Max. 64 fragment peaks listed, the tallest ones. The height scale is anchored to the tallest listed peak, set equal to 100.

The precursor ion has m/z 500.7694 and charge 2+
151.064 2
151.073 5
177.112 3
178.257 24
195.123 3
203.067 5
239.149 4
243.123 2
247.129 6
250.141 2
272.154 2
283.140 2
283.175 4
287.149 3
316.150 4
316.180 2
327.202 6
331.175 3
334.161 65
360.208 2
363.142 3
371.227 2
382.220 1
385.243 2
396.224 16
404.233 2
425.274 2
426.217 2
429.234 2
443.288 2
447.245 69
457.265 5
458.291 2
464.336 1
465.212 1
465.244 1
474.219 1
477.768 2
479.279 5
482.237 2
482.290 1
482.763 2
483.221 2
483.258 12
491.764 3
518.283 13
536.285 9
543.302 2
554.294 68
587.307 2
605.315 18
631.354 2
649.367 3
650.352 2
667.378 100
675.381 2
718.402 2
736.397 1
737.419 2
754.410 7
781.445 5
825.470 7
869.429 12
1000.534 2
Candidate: PNALSALSDL
Reliability: high, 99%
Other contenders: -
Modifications: none; Calculated monoisotopic mass: 999.5237 Da; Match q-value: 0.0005; Organism: Homo sapiens; Neutral mass: 999.524 Da; Stretches of unproven order: P1-A3
Peak labels:
  247.129 y2 +DL
  334.161 y3 +S
  447.245 y4 +L
  518.283 y5 +A
  605.315 y6 +S
  718.402 y7 +L
  283.140 b3 +PNA
  396.224 b4 +L
  483.258 b5 +S
  554.294 b6 +A
  667.378 b7 +L
  754.410 b8 +S
  869.429 b9 +D
  316.150 y3-H2O
  429.234 y4-H2O
  587.307 y6-H2O
  465.244 b5-H2O
  536.285 b6-H2O
  649.367 b7-H2O
  650.352 b7-NH3
  736.397 b8-H2O
  491.764 prec-H2O^2+
  1000.534 prec
  203.067 SD internal
  385.243 LSAL internal

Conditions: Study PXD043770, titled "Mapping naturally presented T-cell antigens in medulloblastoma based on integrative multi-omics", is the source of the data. This one is from Homo sapiens. Sample conditions: material: brain tumor tissue; clinical group: medulloblastoma; extract: HLA class I immunoprecipitation (W6/32). The analysis was done without digesting the sample with a protease. The instrument in this experiment was Orbitrap Fusion Lumos; ions were fragmented by CID.